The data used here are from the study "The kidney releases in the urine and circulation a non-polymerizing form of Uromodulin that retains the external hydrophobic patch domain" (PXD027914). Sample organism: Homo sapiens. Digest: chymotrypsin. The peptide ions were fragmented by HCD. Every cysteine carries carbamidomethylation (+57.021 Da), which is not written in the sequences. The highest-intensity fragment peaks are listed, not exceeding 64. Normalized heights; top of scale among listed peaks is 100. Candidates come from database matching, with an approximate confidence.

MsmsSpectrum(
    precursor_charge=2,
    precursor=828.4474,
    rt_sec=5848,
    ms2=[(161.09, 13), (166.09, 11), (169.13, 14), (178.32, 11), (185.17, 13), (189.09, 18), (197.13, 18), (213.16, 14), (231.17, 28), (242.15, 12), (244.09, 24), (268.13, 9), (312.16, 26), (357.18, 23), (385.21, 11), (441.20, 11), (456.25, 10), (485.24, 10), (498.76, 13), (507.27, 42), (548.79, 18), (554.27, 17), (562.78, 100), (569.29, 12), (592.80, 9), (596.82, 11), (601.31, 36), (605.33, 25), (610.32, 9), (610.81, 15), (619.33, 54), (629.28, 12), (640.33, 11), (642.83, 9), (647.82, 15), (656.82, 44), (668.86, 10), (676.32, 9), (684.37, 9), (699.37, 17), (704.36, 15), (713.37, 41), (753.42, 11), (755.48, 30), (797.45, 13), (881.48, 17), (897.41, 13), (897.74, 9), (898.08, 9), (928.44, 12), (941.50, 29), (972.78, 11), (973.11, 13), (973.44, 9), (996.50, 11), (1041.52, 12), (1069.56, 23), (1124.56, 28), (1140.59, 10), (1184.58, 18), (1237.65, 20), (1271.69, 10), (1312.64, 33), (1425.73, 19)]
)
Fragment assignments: 231.17 y2; 1271.69 y11; 189.09 b2; 385.21 b4; 629.28 b6; 941.50 b9; 1069.56 b10; 1184.58 b11; 592.80 b11(2+); 1312.64 b12; 656.82 b12(2+); 1425.73 b13; 713.37 b13(2+); 213.16 y2-H2O; 268.13 b3-H2O; 647.82 b12-H2O(2+); 704.36 b13-H2O(2+); 161.09 a2; 312.16 internal-PVD; 357.18 internal-LQD; 441.20 internal-PVDE; 456.25 internal-DQLV; 485.24 internal-LQDQ; 569.29 internal-PVDEK; 640.33 internal-PVDEKA
Best match: TSPVDEKALQDQLVL
Probability correct: 0.99
Alternatives: none close
Mods: none
Mass error: +1.5 ppm
Bond coverage: 8 of 14
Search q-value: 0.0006
Source protein: Angiotensinogen (AGT, P01019)
Protein positions: 67-81
Taxon: Homo sapiens
Order not fixed by the main ion series: T1-S2, P3-V4, D5-E6, K7-L9, V14-L15